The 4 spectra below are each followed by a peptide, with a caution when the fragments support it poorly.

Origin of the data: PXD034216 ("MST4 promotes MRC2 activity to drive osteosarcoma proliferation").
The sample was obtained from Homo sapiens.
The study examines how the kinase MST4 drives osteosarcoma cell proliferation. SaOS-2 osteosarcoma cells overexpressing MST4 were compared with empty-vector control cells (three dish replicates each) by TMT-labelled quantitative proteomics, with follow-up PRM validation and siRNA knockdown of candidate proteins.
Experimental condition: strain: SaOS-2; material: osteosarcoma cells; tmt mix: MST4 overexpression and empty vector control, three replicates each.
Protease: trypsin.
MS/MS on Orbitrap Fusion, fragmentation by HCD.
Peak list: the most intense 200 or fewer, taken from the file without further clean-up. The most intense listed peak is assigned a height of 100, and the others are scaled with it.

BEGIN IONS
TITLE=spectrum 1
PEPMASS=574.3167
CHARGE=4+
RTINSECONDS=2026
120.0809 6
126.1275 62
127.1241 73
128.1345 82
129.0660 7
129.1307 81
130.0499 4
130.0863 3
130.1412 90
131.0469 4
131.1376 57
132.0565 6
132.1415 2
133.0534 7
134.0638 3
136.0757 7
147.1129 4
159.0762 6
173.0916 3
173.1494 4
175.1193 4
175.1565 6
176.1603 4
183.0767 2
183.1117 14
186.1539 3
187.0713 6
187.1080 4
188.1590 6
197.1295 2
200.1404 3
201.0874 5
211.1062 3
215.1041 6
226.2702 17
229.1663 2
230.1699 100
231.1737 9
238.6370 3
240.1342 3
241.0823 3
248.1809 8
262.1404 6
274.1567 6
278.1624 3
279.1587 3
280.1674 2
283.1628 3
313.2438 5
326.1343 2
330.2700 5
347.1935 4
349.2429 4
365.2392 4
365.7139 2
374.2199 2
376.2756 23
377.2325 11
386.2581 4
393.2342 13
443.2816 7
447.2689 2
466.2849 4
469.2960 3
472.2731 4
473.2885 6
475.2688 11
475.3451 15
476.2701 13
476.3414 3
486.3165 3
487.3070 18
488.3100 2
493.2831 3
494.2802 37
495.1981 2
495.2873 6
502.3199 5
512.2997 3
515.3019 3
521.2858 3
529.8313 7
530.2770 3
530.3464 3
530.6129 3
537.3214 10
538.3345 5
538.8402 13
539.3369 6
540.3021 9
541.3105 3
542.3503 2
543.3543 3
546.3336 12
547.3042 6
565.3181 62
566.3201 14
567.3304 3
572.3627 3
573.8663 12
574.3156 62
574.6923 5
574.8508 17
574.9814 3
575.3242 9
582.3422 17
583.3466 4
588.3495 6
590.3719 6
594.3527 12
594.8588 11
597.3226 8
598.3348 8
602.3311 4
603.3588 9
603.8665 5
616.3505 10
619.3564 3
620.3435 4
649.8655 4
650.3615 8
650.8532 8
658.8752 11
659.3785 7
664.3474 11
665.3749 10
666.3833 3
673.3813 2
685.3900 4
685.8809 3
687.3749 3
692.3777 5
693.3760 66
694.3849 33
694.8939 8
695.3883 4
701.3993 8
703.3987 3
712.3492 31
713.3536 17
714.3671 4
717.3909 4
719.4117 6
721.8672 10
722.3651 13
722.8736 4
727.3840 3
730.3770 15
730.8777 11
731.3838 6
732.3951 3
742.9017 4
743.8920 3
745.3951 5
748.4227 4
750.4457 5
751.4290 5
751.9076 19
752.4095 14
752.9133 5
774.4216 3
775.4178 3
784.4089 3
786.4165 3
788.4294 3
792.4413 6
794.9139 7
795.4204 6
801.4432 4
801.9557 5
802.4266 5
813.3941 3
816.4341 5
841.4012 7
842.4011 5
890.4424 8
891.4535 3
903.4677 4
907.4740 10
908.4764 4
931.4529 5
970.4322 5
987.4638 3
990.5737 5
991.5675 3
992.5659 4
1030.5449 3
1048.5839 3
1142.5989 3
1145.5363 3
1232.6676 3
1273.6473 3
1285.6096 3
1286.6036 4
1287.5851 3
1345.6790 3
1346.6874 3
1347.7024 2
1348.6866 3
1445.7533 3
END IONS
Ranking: {"(tmt)-YTAQVDAEE(-h2o)K(tmt)EDVK(tmt)": 0.50, "(tmt)-YTAQVDAE(-h2o)EK(tmt)EDVK(tmt)": 0.35}
The fragments leave the site open.
Peak identities for the first candidate: 376.2756 [y1], 475.3451 [y2], 590.3719 [y3], 719.4117 [y4], 538.8402 [y5(2+)], 594.3527 [y6(2+)], 658.8752 [y7(2+)], 751.9076 [y9(2+)], 801.4432 [y10(2+)], 393.2342 [b1], 494.2802 [b2], 565.3181 [b3], 693.3760 [b4], 792.4413 [b5], 907.4740 [b6], 788.4294 [b10(2+)], 572.3627 [y3-H2O], 701.3993 [y4-H2O], 529.8313 [y5-H2O(2+)], 649.8655 [y7-H2O(2+)], 650.3615 [y7-NH3(2+)], 685.3900 [y8-H2O(2+)], 685.8809 [y8-NH3(2+)], 742.9017 [y9-H2O(2+)], 476.2701 [b2-H2O], 547.3042 [b3-H2O], 775.4178 [b5-NH3], 890.4424 [b6-NH3], 365.2392 [a1], 466.2849 [a2], 537.3214 [a3], 574.3156 [prec(4+)], 159.0762 [internal DA-CO], 173.0916 [internal TA], 183.0767 [internal AE-H2O], 187.0713 [internal DA], 187.1080 [internal VD-CO], 201.0874 [internal AE], 215.1041 [internal VD], 241.0823 [internal EE(-h2o)], 469.2960 [internal E(-h2o)K(tmt)], 487.3070 [internal K(tmt)E], 602.3311 [internal K(tmt)ED], 727.3840 [internal EE(-h2o)K(tmt)E], 136.0757 [immonium Y], 230.1699 [whole tag], 126.1275 [reporter ion], 127.1241 [reporter ion], 128.1345 [reporter ion], 129.1307 [reporter ion], 130.1412 [reporter ion], 131.1376 [reporter ion], 132.1415 [reporter ion+i], 231.1737 [whole tag+i], 488.3100 [internal K(tmt)E+i], 495.2873 [b2+i], 539.3369 [y5(2+)+i], 566.3201 [b3+i], 594.8588 [y6(2+)+i], 659.3785 [y7(2+)+i], 694.3849 [b4+i], 695.3883 [b4+2i], 752.4095 [y9(2+)+i], 752.9133 [y9(2+)+2i], 891.4535 [b6-NH3+i], 908.4764 [b6+i]

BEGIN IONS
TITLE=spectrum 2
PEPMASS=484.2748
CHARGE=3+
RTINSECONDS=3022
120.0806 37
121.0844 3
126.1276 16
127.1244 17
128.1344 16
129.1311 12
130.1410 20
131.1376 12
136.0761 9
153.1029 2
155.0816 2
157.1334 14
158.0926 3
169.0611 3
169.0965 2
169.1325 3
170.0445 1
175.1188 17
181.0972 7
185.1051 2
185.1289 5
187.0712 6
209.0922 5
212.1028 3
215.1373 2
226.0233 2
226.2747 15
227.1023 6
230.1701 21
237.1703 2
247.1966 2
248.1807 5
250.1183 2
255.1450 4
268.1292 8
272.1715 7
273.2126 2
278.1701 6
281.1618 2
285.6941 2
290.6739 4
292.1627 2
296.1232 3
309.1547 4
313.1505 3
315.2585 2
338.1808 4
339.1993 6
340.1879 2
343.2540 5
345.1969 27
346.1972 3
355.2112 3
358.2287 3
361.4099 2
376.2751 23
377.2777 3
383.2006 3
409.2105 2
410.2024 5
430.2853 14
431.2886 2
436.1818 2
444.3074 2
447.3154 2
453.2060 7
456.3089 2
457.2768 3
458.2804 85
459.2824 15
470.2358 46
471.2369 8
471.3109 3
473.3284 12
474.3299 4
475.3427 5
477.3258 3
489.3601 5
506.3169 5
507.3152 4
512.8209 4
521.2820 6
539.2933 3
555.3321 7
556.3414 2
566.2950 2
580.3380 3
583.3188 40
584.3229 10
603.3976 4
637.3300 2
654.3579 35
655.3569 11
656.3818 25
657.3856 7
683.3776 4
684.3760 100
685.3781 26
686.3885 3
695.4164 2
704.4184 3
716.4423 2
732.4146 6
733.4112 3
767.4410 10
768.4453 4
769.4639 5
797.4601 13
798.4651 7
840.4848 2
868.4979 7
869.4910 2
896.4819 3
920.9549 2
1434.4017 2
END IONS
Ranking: {"(tmt)-DLPELALDT(-h2o)PR": 0.90}
PTMs: a TMT 6/10/11-plex tag on the N-terminus and dehydration on T9
Formula: C62[13C]4H108N15[15N]O20
Error: -0.3 ppm
Explained intensity: 72%
Peak identities: 175.1188 [y1], 272.1715 [y2], 355.2112 [y3], 470.2358 [y4], 583.3188 [y5], 292.1627 [y5(2+)], 654.3579 [y6], 767.4410 [y7], 896.4819 [y8], 345.1969 [b1], 458.2804 [b2], 555.3321 [b3], 684.3760 [b4], 797.4601 [b5], 868.4979 [b6], 158.0926 [y1-NH3], 255.1450 [y2-NH3], 338.1808 [y3-NH3], 453.2060 [y4-NH3], 566.2950 [y5-NH3], 637.3300 [y6-NH3], 430.2853 [a2], 656.3818 [a4], 769.4639 [a5], 153.1029 [internal T(-h2o)P-CO], 157.1334 [internal LA-CO], 181.0972 [internal T(-h2o)P], 185.1289 [internal LA], 209.0922 [internal PE-H2O], 227.1023 [internal PE], 296.1232 [internal DT(-h2o)P], 340.1879 [internal LPE], 409.2105 [internal LDT(-h2o)P], 230.1701 [whole tag], 126.1276 [reporter ion], 127.1244 [reporter ion], 128.1344 [reporter ion], 129.1311 [reporter ion], 130.1410 [reporter ion], 131.1376 [reporter ion], 346.1972 [b1+i], 431.2886 [a2+i], 459.2824 [b2+i], 471.2369 [y4+i], 584.3229 [y5+i], 655.3569 [y6+i], 657.3856 [a4+i], 685.3781 [b4+i], 768.4453 [y7+i], 798.4651 [b5+i]

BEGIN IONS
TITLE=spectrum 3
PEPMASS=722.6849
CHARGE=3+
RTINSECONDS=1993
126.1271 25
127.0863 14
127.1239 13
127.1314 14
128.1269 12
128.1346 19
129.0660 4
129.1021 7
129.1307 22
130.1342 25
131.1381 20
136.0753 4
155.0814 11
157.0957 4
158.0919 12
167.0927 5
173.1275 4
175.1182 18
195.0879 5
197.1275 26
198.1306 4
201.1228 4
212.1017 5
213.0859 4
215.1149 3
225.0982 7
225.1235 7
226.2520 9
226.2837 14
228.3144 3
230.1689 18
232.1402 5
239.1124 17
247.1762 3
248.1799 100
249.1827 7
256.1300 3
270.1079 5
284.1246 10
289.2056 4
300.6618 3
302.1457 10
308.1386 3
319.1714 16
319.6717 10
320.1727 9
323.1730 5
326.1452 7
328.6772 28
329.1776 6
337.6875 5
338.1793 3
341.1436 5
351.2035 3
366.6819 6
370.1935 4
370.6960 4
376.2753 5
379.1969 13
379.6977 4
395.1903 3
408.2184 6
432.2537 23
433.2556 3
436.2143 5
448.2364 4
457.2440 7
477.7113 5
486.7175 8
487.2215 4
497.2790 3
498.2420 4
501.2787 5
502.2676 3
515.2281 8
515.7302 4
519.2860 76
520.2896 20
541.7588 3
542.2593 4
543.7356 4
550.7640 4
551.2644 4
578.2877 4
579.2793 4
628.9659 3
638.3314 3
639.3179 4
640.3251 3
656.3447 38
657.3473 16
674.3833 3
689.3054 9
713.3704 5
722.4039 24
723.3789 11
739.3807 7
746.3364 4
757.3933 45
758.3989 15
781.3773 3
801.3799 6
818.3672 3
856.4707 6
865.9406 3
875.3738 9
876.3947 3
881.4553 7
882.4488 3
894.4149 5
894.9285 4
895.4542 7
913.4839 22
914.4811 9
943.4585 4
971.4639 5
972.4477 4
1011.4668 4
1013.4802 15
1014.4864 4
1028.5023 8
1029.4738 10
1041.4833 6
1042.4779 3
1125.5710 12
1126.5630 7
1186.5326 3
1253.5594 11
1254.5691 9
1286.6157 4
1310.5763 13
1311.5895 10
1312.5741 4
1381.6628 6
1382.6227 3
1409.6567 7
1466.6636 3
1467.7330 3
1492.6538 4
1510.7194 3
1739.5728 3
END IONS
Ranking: {"(tmt)-Q(-nh3)IGPGESC(cam)PDGVTHSISGR": 0.65}
Peak identities: 175.1182 [y1], 232.1402 [y2], 319.1714 [y3], 432.2537 [y4], 519.2860 [y5], 656.3447 [y6], 328.6772 [y6(2+)], 757.3933 [y7], 379.1969 [y7(2+)], 856.4707 [y8], 913.4839 [y9], 457.2440 [y9(2+)], 1028.5023 [y10], 1125.5710 [y11], 881.4553 [b7], 1041.4833 [b8], 1253.5594 [b10], 1310.5763 [b11], 1409.6567 [b12], 1510.7194 [b13], 158.0919 [y1-NH3], 215.1149 [y2-NH3], 302.1457 [y3-NH3], 501.2787 [y5-H2O], 502.2676 [y5-NH3], 638.3314 [y6-H2O], 639.3179 [y6-NH3], 739.3807 [y7-H2O], 370.1935 [y7-H2O(2+)], 448.2364 [y9-H2O(2+)], 1011.4668 [y10-NH3], 1381.6628 [a12], 127.0863 [internal GP-CO], 129.1021 [internal GV-CO], 155.0814 [internal GP], 157.0957 [internal GV], 173.1275 [internal VT-CO], 201.1228 [internal VT], 212.1017 [internal GPG], 213.0859 [internal PD], 225.0982 [internal HS], 239.1124 [internal TH], 270.1079 [internal PDG], 284.1246 [internal PGE], 320.1727 [internal VTH-H2O], 326.1452 [internal THS], 338.1793 [internal VTH], 341.1436 [internal GPGE], 230.1689 [whole tag], 126.1271 [reporter ion], 127.1239 [reporter ion], 127.1314 [reporter ion], 128.1269 [reporter ion], 128.1346 [reporter ion], 129.1307 [reporter ion], 130.1342 [reporter ion], 131.1381 [reporter ion], 329.1776 [y6(2+)+i], 370.6960 [y7-H2O(2+)+i], 379.6977 [y7(2+)+i], 433.2556 [y4+i], 520.2896 [y5+i], 657.3473 [y6+i], 758.3989 [y7+i], 914.4811 [y9+i], 1042.4779 [b8+i], 1254.5691 [b10+i], 1311.5895 [b11+i]

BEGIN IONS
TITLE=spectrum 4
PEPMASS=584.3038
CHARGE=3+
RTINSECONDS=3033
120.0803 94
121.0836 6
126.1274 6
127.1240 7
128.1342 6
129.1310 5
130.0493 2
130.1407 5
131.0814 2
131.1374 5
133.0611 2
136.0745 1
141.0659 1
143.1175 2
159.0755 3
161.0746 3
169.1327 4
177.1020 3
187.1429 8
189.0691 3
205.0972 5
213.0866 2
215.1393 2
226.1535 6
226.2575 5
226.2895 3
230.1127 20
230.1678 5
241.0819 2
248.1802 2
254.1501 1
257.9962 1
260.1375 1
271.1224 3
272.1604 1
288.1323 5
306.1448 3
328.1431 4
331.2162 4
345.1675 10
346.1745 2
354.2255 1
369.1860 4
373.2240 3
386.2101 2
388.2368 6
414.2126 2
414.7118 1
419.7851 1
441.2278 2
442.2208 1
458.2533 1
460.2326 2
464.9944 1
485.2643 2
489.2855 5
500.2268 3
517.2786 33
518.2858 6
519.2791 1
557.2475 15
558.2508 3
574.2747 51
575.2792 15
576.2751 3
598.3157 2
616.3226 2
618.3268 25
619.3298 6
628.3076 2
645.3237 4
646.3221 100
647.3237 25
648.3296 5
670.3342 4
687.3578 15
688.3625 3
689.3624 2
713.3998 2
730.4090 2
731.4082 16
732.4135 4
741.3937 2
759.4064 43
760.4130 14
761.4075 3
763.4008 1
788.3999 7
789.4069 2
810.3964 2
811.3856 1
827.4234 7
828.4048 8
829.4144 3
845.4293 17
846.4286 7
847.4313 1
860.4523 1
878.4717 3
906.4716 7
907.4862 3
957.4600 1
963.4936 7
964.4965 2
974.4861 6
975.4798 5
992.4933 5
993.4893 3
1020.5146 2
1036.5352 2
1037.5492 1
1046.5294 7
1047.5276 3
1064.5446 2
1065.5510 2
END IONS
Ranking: {"(tmt)-TGEEIFGTIGMRPN": 0.99}
PTMs: a TMT 6/10/11-plex tag on the N-terminus
Formula: C73[13C]4H124N19[15N]O24S
Error: -1.5 ppm
Explained intensity: 89%
Peak identities: 133.0611 [y1], 230.1127 [y2], 386.2101 [y3], 574.2747 [y5], 687.3578 [y6], 788.3999 [y7], 845.4293 [y8], 992.4933 [y9], 331.2162 [b1], 388.2368 [b2], 517.2786 [b3], 646.3221 [b4], 759.4064 [b5], 906.4716 [b6], 963.4936 [b7], 1064.5446 [b8], 213.0866 [y2-NH3], 369.1860 [y3-NH3], 500.2268 [y4-NH3], 557.2475 [y5-NH3], 670.3342 [y6-NH3], 827.4234 [y8-H2O], 828.4048 [y8-NH3], 414.2126 [y8-H2O(2+)], 974.4861 [y9-H2O], 628.3076 [b4-H2O], 741.3937 [b5-H2O], 1046.5294 [b8-H2O], 489.2855 [a3], 618.3268 [a4], 731.4082 [a5], 131.0814 [internal GT-CO], 141.0659 [internal GT-H2O], 159.0755 [internal GT], 161.0746 [internal GM-CO], 177.1020 [internal FG-CO], 187.1429 [internal TI-CO], 189.0691 [internal GM], 205.0972 [internal FG], 215.1393 [internal TI], 254.1501 [internal GTI-H2O], 272.1604 [internal GTI], 288.1323 [internal FGT-H2O], 306.1448 [internal FGT], 345.1675 [internal GMR], 442.2208 [internal GMRP], 458.2533 [internal IGMR], 120.0803 [immonium F], 230.1678 [whole tag], 126.1274 [reporter ion], 127.1240 [reporter ion], 128.1342 [reporter ion], 129.1310 [reporter ion], 130.1407 [reporter ion], 131.1374 [reporter ion], 121.0836 [immonium F+i], 346.1745 [internal GMR+i], 414.7118 [y8-H2O(2+)+i], 518.2858 [b3+i], 558.2508 [y5-NH3+i], 575.2792 [y5+i], 619.3298 [a4+i], 647.3237 [b4+i], 648.3296 [b4+2i], 688.3625 [y6+i], 689.3624 [y6+2i], 732.4135 [a5+i], 760.4130 [b5+i], 789.4069 [y7+i], 829.4144 [y8-NH3+i], 846.4286 [y8+i], 847.4313 [y8+2i], 964.4965 [b7+i], 993.4893 [y9+i], 1047.5276 [b8-H2O+i], 1065.5510 [b8+i]